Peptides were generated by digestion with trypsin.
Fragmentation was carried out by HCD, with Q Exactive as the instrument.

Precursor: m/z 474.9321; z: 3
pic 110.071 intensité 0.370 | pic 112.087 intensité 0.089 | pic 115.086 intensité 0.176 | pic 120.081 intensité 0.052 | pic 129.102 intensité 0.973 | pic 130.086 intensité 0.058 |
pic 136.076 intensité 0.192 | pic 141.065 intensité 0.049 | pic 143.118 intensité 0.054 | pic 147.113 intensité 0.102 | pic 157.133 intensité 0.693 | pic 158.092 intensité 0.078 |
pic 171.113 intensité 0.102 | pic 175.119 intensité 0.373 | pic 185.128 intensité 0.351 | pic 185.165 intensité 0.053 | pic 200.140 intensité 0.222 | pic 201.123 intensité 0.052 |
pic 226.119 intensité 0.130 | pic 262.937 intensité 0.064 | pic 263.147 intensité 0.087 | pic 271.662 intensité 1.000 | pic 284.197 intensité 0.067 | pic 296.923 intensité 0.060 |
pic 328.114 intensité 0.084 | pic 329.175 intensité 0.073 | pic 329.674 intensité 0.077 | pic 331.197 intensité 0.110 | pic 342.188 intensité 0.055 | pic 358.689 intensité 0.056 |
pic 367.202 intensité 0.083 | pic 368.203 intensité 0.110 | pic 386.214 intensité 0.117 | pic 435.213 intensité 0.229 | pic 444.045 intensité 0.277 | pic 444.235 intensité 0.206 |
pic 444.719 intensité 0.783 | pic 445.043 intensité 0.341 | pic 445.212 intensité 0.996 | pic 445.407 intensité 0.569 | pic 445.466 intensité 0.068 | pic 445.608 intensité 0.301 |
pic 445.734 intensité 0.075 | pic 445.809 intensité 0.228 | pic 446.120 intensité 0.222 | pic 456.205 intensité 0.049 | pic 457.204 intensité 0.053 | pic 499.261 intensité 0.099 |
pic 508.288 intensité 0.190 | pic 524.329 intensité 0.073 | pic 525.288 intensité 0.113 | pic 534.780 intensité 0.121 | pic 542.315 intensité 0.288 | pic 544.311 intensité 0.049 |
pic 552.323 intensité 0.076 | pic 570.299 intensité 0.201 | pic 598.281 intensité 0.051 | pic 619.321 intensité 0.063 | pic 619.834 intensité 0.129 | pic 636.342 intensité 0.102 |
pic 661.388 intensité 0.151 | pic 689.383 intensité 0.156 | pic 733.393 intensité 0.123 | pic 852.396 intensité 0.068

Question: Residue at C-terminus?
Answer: That is arginine (R).

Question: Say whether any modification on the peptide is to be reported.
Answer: No, there is none to report.

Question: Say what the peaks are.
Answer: 175.119 y1 | 542.315 y4 | 271.662 y4++ | 329.175 y5++ | 435.213 y7++ | 499.261 y8++ | 534.780 y9++ | 570.299 y10++ | 619.834 y11++ | 185.128 b2 | 284.197 b3 | 158.092 y1-NH3 | 525.288 y4-NH3 | 263.147 y4-NH3++ | 852.396 y7-NH3 | 157.133 a2 | 328.114 internal-PDD | 368.203 internal-PNR | 456.205 internal-KPDD | 112.087 imm. R-NH3

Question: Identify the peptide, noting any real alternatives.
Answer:
1) ALVAAKPDDPNRR | secure

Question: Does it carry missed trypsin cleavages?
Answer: 1 (after R12).

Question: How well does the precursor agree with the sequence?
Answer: m/z calculated: 474.9319. Resulting error: +0.4 ppm.

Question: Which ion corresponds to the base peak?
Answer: Assignment for m/z 271.662: y4++, i.e. the last 4 residues (PNRR), charge 2+.

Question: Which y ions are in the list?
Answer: y1, y4, y5, y7, y8, y9, y10 and y11.